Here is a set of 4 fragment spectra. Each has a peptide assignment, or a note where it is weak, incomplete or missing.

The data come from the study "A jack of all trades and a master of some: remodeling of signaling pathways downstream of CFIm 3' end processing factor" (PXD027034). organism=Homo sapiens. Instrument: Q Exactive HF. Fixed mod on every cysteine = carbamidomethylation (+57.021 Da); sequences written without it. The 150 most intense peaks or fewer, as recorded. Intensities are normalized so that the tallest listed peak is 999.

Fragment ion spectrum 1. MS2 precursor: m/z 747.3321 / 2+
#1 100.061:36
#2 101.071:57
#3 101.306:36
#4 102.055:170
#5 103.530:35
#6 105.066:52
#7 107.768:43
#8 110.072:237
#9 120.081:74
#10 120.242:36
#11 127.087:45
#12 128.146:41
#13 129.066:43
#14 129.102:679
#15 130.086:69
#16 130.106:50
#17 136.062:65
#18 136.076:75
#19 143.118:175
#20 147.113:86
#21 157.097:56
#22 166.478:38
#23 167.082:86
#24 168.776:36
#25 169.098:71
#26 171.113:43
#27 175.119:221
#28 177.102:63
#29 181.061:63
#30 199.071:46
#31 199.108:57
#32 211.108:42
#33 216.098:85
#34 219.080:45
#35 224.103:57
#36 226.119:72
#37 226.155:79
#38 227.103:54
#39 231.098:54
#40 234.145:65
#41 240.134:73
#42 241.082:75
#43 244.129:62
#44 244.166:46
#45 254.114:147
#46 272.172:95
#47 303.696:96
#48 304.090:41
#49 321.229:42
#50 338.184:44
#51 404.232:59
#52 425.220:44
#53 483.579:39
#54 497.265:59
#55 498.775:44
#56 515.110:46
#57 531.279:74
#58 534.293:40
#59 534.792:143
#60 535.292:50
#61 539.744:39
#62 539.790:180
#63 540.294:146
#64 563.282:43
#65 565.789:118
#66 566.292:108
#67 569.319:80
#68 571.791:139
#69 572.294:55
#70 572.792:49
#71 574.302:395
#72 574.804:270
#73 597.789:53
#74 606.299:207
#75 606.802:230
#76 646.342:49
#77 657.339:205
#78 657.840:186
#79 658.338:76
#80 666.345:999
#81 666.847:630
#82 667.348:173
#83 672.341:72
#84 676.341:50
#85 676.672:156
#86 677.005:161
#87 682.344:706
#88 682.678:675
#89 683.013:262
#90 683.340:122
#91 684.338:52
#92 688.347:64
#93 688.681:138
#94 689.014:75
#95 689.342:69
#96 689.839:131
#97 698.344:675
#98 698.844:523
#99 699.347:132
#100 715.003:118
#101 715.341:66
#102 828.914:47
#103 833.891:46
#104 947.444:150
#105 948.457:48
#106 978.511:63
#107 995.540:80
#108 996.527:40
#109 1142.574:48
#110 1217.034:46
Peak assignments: no assignments
Ranking: no reliable match
Precursor neutral mass: 1492.650 Da

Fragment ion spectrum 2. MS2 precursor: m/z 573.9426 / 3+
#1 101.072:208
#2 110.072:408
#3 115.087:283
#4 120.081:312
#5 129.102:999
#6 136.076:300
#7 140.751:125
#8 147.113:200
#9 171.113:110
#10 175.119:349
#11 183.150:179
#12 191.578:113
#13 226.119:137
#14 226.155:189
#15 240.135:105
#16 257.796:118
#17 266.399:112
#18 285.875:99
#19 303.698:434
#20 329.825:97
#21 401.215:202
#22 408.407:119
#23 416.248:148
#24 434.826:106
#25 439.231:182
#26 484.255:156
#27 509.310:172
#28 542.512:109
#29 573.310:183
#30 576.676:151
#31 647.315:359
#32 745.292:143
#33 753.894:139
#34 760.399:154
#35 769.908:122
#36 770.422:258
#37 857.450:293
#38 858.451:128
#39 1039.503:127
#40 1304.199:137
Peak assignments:
m/z 101.07: imm(Q)
m/z 110.07: imm(H)
m/z 136.08: imm(Y)
m/z 175.12: y1+
m/z 401.22: y3+
m/z 439.23: b4+
m/z 484.26: y4-H3PO4+
m/z 647.32: b6-NH3+
m/z 745.29: y5+
m/z 760.40: y6-H3PO4+
m/z 857.45: y7-H3PO4+
m/z 858.45: y7-H3PO4+ isotope
Ranking:
* ISHTPQTPLYT[Phospho]PER (prob. 99%)
Modifications: phosphorylation on T11 | Explained intensity: 35% | Precursor neutral mass: 1718.806 Da

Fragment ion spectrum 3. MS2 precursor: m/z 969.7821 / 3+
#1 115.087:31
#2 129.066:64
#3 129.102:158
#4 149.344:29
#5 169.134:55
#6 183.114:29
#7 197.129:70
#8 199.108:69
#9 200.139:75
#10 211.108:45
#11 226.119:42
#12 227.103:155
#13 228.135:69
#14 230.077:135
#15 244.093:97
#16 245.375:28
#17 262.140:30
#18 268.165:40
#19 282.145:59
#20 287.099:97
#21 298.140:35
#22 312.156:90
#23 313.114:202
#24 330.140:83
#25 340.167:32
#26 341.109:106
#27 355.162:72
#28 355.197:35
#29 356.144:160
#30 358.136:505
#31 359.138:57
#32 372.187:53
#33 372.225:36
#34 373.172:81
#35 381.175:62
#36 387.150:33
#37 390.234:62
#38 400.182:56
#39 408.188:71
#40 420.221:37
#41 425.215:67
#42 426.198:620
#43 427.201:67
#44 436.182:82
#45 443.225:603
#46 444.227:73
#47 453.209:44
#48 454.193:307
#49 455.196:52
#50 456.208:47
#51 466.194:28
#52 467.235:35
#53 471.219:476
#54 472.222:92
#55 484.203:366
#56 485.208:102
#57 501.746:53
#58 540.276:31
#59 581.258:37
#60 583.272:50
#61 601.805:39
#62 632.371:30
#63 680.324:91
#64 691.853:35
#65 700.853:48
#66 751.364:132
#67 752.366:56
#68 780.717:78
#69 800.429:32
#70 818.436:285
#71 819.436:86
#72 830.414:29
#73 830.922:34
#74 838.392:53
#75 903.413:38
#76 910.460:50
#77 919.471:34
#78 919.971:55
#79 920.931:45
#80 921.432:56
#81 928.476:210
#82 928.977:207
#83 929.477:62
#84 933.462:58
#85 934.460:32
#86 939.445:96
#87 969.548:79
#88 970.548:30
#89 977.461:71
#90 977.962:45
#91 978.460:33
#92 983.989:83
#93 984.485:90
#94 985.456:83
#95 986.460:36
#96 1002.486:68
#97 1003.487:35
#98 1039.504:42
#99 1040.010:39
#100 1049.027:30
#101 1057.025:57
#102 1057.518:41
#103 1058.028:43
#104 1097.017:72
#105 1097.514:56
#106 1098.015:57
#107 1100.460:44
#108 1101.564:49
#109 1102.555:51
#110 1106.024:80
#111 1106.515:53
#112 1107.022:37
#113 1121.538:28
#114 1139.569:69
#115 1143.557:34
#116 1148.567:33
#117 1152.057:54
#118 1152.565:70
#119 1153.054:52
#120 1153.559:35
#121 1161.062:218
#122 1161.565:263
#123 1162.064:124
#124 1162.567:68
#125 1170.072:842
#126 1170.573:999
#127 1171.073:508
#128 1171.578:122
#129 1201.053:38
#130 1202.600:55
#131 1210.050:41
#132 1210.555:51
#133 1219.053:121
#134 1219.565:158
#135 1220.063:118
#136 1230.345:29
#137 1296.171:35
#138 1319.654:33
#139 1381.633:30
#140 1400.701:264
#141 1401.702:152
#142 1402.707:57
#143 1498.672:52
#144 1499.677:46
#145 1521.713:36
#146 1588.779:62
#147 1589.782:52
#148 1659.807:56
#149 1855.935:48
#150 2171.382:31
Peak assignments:
m/z 129.07: b2+
m/z 129.10: y1-H2O+
m/z 169.13: internal-PV-CO
m/z 197.13: internal-PV
m/z 199.11: internal-TP
m/z 200.14: internal-NI-CO
m/z 226.12: internal-QP
m/z 227.10: internal-PE
m/z 228.14: internal-NI
m/z 230.08: internal-DN
m/z 244.09: b3+
m/z 262.14: y2+
m/z 268.17: internal-PVA
m/z 287.10: internal-GDN
m/z 330.14: a4+
m/z 341.11: b4-NH3+
m/z 355.16: internal-EQP
m/z 355.20: internal-PVAS
m/z 356.14: internal-PEE
m/z 358.14: b4+
m/z 359.14: b4+ isotope
m/z 372.19: internal-ENK
m/z 372.23: y3-H2O+
m/z 387.15: internal-EEQ
m/z 390.23: y3+
m/z 400.18: internal-GDNI
m/z 443.23: a5+
m/z 444.23: a5+ isotope
m/z 453.21: b5-H2O+
m/z 454.19: b5-NH3+
m/z 455.20: b5-NH3+ isotope
m/z 467.24: y8++
m/z 471.22: b5+
m/z 472.22: b5+ isotope
m/z 484.20: internal-PEEQ
m/z 485.21: internal-PEEQ isotope
m/z 501.75: y9-H3PO4++
m/z 581.26: internal-PEEQP
m/z 601.81: y11-H3PO4++
m/z 632.37: y5+
m/z 680.32: internal-PEEQPV
m/z 700.85: y13-H3PO4++
m/z 800.43: y7-H2O+
m/z 818.44: y7+
m/z 819.44: y7+ isotope
m/z 830.41: y16-H3PO4++
m/z 830.92: y16-H3PO4++ isotope
m/z 928.48: y18-H3PO4++
m/z 928.98: y18-H3PO4++ isotope
m/z 929.48: y18-H3PO4++ 2nd isotope
m/z 933.46: y8+
m/z 934.46: y8+ isotope
m/z 977.46: y18++
m/z 977.96: y18++ isotope
m/z 978.46: y18++ 2nd isotope
m/z 1002.49: y9-H3PO4+
m/z 1003.49: y9-H3PO4+ isotope
m/z 1057.03: y20-H3PO4++
m/z 1057.52: y20-H3PO4++ isotope
m/z 1058.03: y20-H3PO4++ 2nd isotope
m/z 1100.46: y9+
m/z 1121.54: y21-H3PO4++
m/z 1170.07: y22-H3PO4++
m/z 1170.57: y22-H3PO4++ isotope
m/z 1171.07: y22-H3PO4++ 2nd isotope
m/z 1171.58: y22-H3PO4++ 3rd isotope
m/z 1202.60: y11-H3PO4+
m/z 1210.05: y22-H2O++
m/z 1210.56: y22-H2O++ isotope
m/z 1219.05: y22++
m/z 1219.57: y22++ isotope
m/z 1220.06: y22++ 2nd isotope
m/z 1381.63: y25-NH3++
m/z 1400.70: y13-H3PO4+
m/z 1401.70: y13-H3PO4+ isotope
m/z 1402.71: y13-H3PO4+ 2nd isotope
m/z 1498.67: y13+
m/z 1499.68: y13+ isotope
m/z 1588.78: y15-H3PO4+
m/z 1589.78: y15-H3PO4+ isotope
m/z 1659.81: y16-H3PO4+
m/z 1855.94: y18-H3PO4+
Ranking:
* AGDNIPEEQPVASTPTTVS[Phospho]DGENKKDK (prob. 99%)
Modifications: phosphorylation on S19 | Explained intensity: 68% | Precursor neutral mass: 2906.324 Da

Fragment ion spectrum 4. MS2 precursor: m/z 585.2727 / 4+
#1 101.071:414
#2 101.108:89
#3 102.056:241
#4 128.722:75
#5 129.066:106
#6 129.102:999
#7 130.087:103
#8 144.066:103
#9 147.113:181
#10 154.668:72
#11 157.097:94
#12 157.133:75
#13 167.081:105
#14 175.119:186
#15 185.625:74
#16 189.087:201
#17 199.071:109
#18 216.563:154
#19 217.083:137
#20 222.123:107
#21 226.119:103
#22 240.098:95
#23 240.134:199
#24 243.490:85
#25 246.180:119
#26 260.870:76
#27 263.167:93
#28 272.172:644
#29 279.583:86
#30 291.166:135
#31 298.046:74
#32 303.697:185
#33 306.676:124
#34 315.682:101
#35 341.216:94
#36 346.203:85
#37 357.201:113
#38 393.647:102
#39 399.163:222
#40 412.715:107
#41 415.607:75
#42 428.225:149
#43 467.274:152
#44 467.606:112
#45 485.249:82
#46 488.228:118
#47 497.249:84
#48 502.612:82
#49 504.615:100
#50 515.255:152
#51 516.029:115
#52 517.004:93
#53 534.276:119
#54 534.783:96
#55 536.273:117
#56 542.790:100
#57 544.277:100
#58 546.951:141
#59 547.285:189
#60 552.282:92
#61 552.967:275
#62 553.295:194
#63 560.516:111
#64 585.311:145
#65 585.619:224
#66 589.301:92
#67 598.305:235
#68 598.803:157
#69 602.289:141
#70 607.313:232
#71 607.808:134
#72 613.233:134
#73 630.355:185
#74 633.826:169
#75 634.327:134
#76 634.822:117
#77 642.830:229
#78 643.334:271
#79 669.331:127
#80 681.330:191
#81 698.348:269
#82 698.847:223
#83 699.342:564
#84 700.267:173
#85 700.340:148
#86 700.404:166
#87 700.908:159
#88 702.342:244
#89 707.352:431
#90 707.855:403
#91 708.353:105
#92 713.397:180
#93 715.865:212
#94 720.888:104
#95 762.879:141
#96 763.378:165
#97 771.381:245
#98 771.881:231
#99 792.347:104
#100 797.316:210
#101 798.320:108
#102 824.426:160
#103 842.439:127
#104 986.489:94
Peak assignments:
m/z 101.07: imm(Q)
m/z 101.11: imm(K)
m/z 102.06: a1+
m/z 175.12: y1+
m/z 240.13: b2-H2O+
m/z 272.17: y2+
m/z 399.16: y7++
m/z 428.23: y4-H3PO4+
m/z 515.26: y5-H3PO4+
m/z 534.28: b9-H2O++
m/z 534.78: b9-H2O++ isotope
m/z 598.31: b10-H2O++
m/z 598.80: b10-H2O++ isotope
m/z 602.29: y6-H3PO4+
m/z 607.31: b10++
m/z 607.81: b10++ isotope
m/z 613.23: y5+
m/z 633.83: b11-H2O++
m/z 634.33: b11-H2O++ isotope
m/z 634.82: b11-H2O++ 2nd isotope
m/z 642.83: b11++
m/z 643.33: b11++ isotope
m/z 698.35: b12-H2O++
m/z 698.85: b12-H2O++ isotope
m/z 699.34: y7-H3PO4+
m/z 700.27: y6+
m/z 700.34: y7-H3PO4+ isotope
m/z 707.35: b12++
m/z 707.86: b12++ isotope
m/z 708.35: b12++ 2nd isotope
m/z 771.38: b13++
m/z 771.88: b13++ isotope
m/z 797.32: y7+
m/z 798.32: y7+ isotope
m/z 986.49: b8+
Ranking:
* EKEKADREVQAEQPSSSS[Phospho]PR (prob. 85%)
* EKEKADREVQAEQPSSS[Phospho]SPR (prob. 10%)
The site of the modification is ambiguous.
Modifications: phosphorylation on S18 | Explained intensity: 45% | Precursor neutral mass: 2337.062 Da